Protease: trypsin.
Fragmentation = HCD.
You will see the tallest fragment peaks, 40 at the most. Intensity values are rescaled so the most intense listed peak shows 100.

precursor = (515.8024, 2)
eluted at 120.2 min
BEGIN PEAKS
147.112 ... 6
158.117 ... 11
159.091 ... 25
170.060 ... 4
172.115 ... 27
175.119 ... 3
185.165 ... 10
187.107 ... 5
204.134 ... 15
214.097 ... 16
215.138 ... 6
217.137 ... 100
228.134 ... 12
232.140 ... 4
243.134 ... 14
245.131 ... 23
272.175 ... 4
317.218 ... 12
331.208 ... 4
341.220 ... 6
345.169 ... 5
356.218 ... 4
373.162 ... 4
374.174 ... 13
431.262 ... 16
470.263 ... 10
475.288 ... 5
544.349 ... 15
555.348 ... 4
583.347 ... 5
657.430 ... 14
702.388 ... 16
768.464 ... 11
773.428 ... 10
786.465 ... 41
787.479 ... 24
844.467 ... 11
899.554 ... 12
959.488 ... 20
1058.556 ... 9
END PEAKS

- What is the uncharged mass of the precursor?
  1029.590 Da, the result of (m/z minus 1.00728) times 2.

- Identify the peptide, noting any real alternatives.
  MLELLNIGK
Estimated confidence: confident, 99%
Other contenders: n/a

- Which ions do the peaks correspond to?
  147.112: y(1)+
204.134: y(2)+
317.218: y(3)+
431.262: y(4)+
544.349: y(5)+
657.430: y(6)+
786.465: y(7)+
899.554: y(8)+
245.131: b(2)+
374.174: b(3)+
187.107: y(2)-NH3+
768.464: y(7)-H2O+
217.137: a(2)+
215.138: internal LE-CO
228.134: internal LN
243.134: internal LE
341.220: internal LLN
356.218: internal LEL
470.263: internal ELLN

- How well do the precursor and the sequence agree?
  A theoretical m/z of 515.8019 puts the error at +1.0 ppm.

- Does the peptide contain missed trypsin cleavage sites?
  None present.

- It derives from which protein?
  ABC transporter domain-containing protein (AZI85_14905, A0A150WU46, Bdellovibrio bacteriovorus), residues 1 to 9 (not unique: other genes encoding it, 2).